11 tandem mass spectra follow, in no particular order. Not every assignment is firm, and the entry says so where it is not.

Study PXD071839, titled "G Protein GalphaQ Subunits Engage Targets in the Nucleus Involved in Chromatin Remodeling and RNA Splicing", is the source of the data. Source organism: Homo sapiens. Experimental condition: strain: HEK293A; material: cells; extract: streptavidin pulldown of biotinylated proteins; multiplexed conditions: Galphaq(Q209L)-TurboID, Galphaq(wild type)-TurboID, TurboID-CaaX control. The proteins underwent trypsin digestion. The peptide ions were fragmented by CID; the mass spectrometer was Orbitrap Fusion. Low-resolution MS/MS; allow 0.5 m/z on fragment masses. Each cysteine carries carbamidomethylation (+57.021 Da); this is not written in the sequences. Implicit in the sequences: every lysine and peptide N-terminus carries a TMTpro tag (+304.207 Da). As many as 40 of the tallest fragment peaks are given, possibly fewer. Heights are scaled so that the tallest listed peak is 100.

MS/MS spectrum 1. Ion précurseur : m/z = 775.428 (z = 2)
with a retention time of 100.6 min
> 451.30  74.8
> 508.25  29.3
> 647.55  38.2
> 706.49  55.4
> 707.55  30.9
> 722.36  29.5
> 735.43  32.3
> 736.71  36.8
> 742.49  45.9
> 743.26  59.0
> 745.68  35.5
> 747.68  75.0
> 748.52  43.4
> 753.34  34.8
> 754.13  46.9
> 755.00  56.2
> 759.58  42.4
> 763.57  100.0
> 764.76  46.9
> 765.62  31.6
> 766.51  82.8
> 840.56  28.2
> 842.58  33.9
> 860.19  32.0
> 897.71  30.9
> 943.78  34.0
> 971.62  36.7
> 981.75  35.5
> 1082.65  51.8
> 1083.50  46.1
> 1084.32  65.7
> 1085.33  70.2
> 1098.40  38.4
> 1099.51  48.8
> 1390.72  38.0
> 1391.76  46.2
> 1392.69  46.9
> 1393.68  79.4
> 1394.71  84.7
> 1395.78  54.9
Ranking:
  MTSFAEQK, 35%
Explained peaks:
451.30: y1
766.51: prec-H2O++
842.58: b5
971.62: b6
1099.51: b7

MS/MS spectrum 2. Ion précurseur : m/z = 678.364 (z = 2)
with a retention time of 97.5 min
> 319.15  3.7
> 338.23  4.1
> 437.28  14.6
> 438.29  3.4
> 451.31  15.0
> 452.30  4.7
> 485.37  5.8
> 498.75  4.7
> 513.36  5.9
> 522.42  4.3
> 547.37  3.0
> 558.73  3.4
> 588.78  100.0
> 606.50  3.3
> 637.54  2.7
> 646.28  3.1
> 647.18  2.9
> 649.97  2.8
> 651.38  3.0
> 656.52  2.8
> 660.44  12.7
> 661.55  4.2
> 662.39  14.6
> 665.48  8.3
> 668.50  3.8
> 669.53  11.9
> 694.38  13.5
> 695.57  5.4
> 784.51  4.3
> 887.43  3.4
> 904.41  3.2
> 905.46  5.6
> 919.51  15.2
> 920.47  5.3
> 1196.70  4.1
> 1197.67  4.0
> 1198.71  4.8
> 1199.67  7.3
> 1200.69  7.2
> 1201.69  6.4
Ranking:
  LEDAADVYR, 55%
Explained peaks:
338.23: y2
437.28: y3
438.29: y3 iso1
547.37: b2
662.39: b3
669.53: prec-H2O++
694.38: y6
695.57: y6 iso1
919.51: b6

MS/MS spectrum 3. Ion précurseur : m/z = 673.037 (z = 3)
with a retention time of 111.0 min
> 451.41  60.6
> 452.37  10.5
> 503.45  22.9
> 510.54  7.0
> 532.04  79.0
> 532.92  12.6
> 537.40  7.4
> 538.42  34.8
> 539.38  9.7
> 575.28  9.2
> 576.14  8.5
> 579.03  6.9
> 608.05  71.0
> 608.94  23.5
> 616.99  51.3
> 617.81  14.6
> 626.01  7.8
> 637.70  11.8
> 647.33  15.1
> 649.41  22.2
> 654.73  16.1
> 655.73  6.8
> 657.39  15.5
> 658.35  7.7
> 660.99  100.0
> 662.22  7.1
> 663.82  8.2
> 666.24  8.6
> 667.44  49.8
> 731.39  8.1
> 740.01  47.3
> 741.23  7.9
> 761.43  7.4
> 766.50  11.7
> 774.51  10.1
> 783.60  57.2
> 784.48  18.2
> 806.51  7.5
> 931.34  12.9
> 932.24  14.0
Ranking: not identified

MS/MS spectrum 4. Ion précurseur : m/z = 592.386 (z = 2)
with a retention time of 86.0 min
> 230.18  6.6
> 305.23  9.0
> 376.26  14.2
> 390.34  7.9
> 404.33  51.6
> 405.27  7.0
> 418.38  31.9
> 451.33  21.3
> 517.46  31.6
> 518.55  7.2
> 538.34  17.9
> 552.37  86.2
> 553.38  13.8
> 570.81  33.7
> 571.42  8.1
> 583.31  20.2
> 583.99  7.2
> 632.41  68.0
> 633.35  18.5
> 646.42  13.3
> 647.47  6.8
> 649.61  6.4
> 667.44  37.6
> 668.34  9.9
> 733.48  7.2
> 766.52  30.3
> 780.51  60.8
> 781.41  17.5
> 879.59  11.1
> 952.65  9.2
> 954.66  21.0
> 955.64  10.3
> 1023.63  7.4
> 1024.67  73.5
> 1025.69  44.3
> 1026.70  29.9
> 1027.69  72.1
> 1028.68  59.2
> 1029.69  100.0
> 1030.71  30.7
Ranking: no reliable match

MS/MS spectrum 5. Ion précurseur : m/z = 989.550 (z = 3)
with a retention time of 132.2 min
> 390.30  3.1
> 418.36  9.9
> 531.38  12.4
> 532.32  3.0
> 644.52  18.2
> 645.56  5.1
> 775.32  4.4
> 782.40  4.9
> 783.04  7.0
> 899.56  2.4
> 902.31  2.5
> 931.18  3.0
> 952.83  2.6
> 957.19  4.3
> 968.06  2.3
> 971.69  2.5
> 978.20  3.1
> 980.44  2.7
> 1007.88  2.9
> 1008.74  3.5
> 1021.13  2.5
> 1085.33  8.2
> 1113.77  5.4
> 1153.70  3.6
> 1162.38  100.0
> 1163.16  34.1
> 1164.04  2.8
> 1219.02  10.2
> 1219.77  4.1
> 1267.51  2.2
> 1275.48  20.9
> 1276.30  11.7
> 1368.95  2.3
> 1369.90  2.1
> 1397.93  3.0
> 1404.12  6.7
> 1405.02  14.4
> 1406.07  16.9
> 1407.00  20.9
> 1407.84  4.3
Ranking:
  ILLPGPGPGPAEPVASGPRPWAEQLR, 90%
PTMs: only the fixed ones | Bond coverage: 9 of 25 | Source protein: Serine/threonine-protein kinase N3 (PKN3, Q6P5Z2) | Order not fixed by the main ion series: P6-G7, P8-G9, P10-E12, P13-R19, P20-R26
Explained peaks:
390.30: a1
418.36: b1
531.38: b2
532.32: b2 iso1
644.52: b3
645.56: b3 iso1
775.32: y23+++
782.40: y14++
899.56: y7
931.18: y17++
952.83: b7
1085.33: y21++
1113.77: y22++
1162.38: y23++
1219.02: y24++
1275.48: y25++

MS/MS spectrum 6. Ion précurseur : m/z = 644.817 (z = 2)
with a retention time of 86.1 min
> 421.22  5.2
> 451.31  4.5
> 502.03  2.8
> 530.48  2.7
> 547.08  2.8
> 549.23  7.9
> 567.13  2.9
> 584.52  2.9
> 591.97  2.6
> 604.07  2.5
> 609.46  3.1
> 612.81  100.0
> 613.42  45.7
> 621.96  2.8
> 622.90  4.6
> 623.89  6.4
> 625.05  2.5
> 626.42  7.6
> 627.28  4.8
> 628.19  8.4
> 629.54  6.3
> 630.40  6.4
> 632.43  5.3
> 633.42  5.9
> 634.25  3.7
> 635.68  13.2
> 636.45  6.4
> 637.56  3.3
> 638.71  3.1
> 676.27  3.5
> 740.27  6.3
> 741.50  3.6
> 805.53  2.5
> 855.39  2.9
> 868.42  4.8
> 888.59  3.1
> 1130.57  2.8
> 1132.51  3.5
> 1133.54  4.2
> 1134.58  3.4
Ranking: unidentified

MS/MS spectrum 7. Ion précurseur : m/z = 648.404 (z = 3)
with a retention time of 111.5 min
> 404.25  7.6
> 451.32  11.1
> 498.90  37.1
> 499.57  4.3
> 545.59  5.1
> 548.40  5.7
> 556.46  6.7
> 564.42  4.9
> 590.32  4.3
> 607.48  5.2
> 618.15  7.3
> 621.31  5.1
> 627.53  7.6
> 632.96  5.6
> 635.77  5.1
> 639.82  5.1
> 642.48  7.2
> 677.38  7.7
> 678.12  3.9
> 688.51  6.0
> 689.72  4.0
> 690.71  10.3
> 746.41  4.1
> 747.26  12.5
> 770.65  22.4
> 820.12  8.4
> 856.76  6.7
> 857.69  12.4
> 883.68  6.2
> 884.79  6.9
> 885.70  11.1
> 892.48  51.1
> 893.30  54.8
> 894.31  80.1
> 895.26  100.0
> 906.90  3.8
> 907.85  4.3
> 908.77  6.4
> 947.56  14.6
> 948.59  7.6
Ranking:
  VGEIEDKLK, 98%
PTMs: only the fixed ones | Bond coverage: 6 of 8 | Source protein: Golgin subfamily B member 1 (GOLGB1, Q14789) | Order not fixed by the main ion series: G2-E3, I4-E5
Explained peaks:
404.25: b1
451.32: y1
498.90: y3++
556.46: y4++
564.42: y2
590.32: b3
677.38: y6++
690.71: b7++
747.26: b8++
770.65: y8++
947.56: b6
948.59: b6 iso1

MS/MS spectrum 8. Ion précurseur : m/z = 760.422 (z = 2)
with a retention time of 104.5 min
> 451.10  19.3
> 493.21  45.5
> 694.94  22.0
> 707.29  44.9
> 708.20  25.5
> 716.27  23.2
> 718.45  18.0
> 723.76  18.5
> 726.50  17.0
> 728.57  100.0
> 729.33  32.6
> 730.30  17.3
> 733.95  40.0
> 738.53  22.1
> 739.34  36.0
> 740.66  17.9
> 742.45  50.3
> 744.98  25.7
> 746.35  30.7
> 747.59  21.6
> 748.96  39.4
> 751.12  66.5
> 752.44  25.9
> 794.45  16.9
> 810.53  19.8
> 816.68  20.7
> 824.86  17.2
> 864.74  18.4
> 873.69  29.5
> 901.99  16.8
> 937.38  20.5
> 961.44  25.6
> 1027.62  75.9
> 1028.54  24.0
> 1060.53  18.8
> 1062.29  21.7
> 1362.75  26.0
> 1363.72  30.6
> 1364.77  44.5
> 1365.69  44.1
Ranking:
  GMPGFSTSK, 55%
Explained peaks:
493.21: b2
726.50: y4
751.12: prec-H2O++
794.45: b5
873.69: y5
1027.62: y7
1028.54: y7 iso1

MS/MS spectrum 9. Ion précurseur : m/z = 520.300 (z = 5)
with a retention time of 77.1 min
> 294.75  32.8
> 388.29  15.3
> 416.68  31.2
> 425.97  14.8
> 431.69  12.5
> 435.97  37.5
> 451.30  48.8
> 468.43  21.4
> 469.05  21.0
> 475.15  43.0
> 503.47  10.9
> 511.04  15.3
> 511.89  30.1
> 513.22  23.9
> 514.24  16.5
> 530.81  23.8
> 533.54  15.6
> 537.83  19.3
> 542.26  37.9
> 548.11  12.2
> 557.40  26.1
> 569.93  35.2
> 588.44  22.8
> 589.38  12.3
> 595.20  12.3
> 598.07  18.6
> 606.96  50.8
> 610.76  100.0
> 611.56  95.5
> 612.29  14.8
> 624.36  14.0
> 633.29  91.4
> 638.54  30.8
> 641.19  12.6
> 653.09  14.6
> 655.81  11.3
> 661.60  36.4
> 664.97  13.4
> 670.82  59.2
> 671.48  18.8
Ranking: unassigned

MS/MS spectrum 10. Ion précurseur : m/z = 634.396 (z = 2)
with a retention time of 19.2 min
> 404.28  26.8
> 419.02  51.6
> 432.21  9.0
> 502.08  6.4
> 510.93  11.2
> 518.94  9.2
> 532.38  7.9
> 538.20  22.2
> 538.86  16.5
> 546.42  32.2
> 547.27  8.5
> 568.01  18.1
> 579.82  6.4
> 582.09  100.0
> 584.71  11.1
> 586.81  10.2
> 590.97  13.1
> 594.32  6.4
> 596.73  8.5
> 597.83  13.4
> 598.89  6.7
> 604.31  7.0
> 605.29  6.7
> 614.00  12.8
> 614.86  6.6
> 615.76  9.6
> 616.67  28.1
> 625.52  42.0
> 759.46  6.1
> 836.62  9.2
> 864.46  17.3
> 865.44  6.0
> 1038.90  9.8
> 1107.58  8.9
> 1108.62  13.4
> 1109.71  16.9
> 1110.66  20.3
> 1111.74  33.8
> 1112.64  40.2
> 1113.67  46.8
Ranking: not identified

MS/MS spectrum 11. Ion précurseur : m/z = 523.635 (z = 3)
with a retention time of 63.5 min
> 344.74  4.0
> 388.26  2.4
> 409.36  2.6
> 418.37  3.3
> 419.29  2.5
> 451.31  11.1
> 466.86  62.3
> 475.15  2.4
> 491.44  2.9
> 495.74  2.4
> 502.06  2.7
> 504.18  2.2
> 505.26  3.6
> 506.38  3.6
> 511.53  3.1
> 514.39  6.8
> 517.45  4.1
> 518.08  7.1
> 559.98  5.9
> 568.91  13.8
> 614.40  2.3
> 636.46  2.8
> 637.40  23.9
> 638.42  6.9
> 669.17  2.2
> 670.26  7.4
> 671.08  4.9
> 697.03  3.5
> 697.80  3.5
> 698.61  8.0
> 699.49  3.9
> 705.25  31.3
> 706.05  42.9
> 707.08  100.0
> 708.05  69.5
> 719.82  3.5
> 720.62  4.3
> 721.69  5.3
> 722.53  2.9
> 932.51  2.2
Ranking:
  NLREDGEK, 80%
Explained peaks:
409.36: b4++
451.31: y1
466.86: b5++
514.39: b2-H2O
559.98: b7++
637.40: y3
638.42: y3 iso1
932.51: b5